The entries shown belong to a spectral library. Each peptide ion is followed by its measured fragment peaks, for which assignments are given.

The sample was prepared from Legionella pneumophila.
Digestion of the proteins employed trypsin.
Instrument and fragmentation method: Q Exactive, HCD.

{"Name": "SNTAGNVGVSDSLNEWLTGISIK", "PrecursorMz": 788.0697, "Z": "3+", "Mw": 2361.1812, "peakList": [[618.382, 100.00, "y6"], [731.466, 86.08, "y7"], [159.092, 77.54, "imm. W"], [347.229, 73.39, "y3"], [917.546, 69.87, "y8"], [517.334, 49.93, "y5"], [147.113, 33.86, "y1"], [1160.631, 33.35, "y10"], [202.082, 30.30, "b2"], [1046.588, 27.47, "y9"], [644.300, 25.78, "b7"], [627.273, 25.07, "b7-NH3"], [303.130, 19.21, "b3"], [439.291, 19.21], [285.119, 19.08, "b3-H2O"], [783.362, 18.25, "b9-NH3"], [244.093, 17.98, "NE internal"], [129.102, 17.22, "y1-H2O"], [356.156, 17.07, "b4-H2O"], [260.197, 16.69, "y2"], [528.205, 14.49, "b6-NH3"], [130.086, 13.28, "y1-NH3"], [173.128, 12.73, "SL-CO internal"], [272.088, 12.62, "SDS-H2O internal"], [684.293, 12.43, "b8-NH3"], [460.313, 12.39, "y4"], [626.289, 11.16, "b7-H2O"], [130.065, 11.03], [216.098, 10.41, "NT internal"], [646.268, 9.52], [802.357, 9.05], [800.389, 8.97, "b9"], [228.134, 8.83, "LN internal"], [226.082, 8.65, "NE-H2O internal"], [302.363, 8.40], [120.081, 8.36], [290.098, 8.35, "SDS internal"], [185.056, 8.26, "b2-NH3"], [1445.650, 8.19, "b15"], [201.123, 8.17, "SL internal"], [511.178, 8.03], [610.245, 8.03], [229.154, 8.00], [341.182, 7.97], [430.172, 7.74, "NEW internal"], [766.333, 7.71], [510.194, 7.54], [203.066, 7.50, "SD internal"], [157.061, 7.46], [1143.608, 7.37, "y10-NH3"], [357.177, 7.29, "LNE internal"], [782.379, 7.11], [609.262, 6.94], [157.097, 6.87, "VG internal"], [666.285, 6.75], [1071.471, 6.69, "b12-H2O"], [545.232, 6.49, "b6"], [683.313, 6.48, "b8-H2O"], [374.167, 6.41, "b4"], [132.081, 6.36], [1562.806, 6.30, "y14"], [243.279, 6.29], [454.266, 6.16], [701.322, 6.11, "b8"], [102.055, 5.92, "imm. E"], [765.351, 5.87], [212.987, 5.57], [527.219, 5.45, "b6-H2O"], [385.172, 5.44], [413.178, 5.42, "b5-H2O"], [1028.577, 5.38, "y9-H2O"], [272.176, 5.33], [443.225, 5.20], [311.135, 5.14], [328.161, 5.11, "GNVG internal"], [136.076, 4.76], [599.277, 4.63], [410.203, 4.62], [667.265, 4.61], [1089.480, 4.53, "b12"], [1273.717, 4.51, "y11"], [258.145, 4.40, "GIS internal"], [212.979, 4.39], [212.993, 4.38], [215.139, 4.33, "LT internal"], [436.256, 4.31], [272.160, 4.29, "LTG internal"], [517.225, 4.24], [481.240, 4.21], [271.140, 4.10, "GNV internal"], [498.234, 4.07], [257.124, 4.00], [713.455, 3.93, "y7-H2O"], [344.156, 3.86, "NTAG internal"], [212.998, 3.74], [172.072, 3.64, "GN internal"], [338.145, 3.62], [1428.629, 3.60, "b15-NH3"], [1002.447, 3.59, "b11"], [427.229, 3.57]]}
Match probability: 99%

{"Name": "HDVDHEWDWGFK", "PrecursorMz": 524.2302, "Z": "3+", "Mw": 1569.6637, "peakList": [[110.072, 100.00, "imm. H"], [120.081, 54.25, "imm. F"], [467.188, 36.77, "b4"], [537.282, 33.03, "y4"], [129.102, 28.74, "y1-H2O"], [159.092, 26.59, "imm. W"], [147.113, 26.15, "y1"], [130.086, 24.58, "y1-NH3"], [253.093, 20.13, "b2"], [130.065, 18.95], [302.627, 17.64, "b5²⁺"], [838.388, 16.44, "y6"], [351.202, 15.82, "y3"], [652.309, 15.14, "y5"], [123.081, 13.88], [166.086, 13.39], [604.248, 12.79, "b5"], [367.148, 12.30, "b6²⁺"], [288.630, 11.99], [102.055, 10.94, "imm. E"], [169.086, 10.61], [214.465, 10.10], [294.181, 9.94, "y2"], [302.362, 9.38], [132.102, 9.14], [733.289, 8.63, "b6"], [139.075, 8.60], [113.060, 8.42], [109.065, 8.29], [517.702, 8.26, "b8²⁺"], [133.086, 7.95], [967.432, 7.60, "y7"], [352.161, 7.42, "b3"], [302.113, 6.41, "WD internal"], [115.076, 6.34], [111.081, 6.23], [802.437, 6.11], [101.060, 6.09], [576.251, 5.99, "a5"], [136.076, 5.99], [274.118, 5.73, "WD-CO internal"], [359.135, 5.57, "DWG internal"], [209.117, 5.44], [639.252, 5.35, "b10²⁺"], [157.086, 5.17], [239.128, 5.04], [353.151, 5.04], [201.123, 4.84], [167.070, 4.84], [244.108, 4.76, "WG internal"], [199.180, 4.62], [233.165, 4.50], [187.108, 4.44], [1034.397, 4.32, "b8"], [125.060, 4.26], [596.231, 4.25], [153.091, 4.24], [253.143, 4.07], [200.139, 3.82], [127.076, 3.79], [897.336, 3.74], [173.128, 3.72], [717.310, 3.70, "y11²⁺"], [745.445, 3.70], [137.096, 3.67], [228.134, 3.65], [586.238, 3.52, "b5-H2O"], [552.748, 3.47, "y8²⁺"], [111.044, 3.38], [141.091, 3.31], [630.247, 3.28, "b10-H2O²⁺"], [306.144, 3.20], [801.436, 3.19], [165.091, 3.15], [334.151, 3.04, "b3-H2O"], [182.081, 2.99], [151.075, 2.92], [131.070, 2.90], [157.134, 2.87], [155.107, 2.84], [508.696, 2.83, "b8-H2O²⁺"], [127.039, 2.73], [449.178, 2.70, "b4-H2O"], [229.155, 2.68], [138.066, 2.65], [229.118, 2.64], [183.102, 2.63], [187.097, 2.60], [199.096, 2.58], [175.119, 2.54], [179.107, 2.45], [270.124, 1.66], [132.081, 1.65], [143.118, 1.63], [949.420, 1.63, "y7-H2O"], [1148.441, 1.63], [545.213, 1.62, "WDWG internal"], [197.128, 1.62], [262.118, 1.62], [782.311, 1.58]]}
Match probability: 99%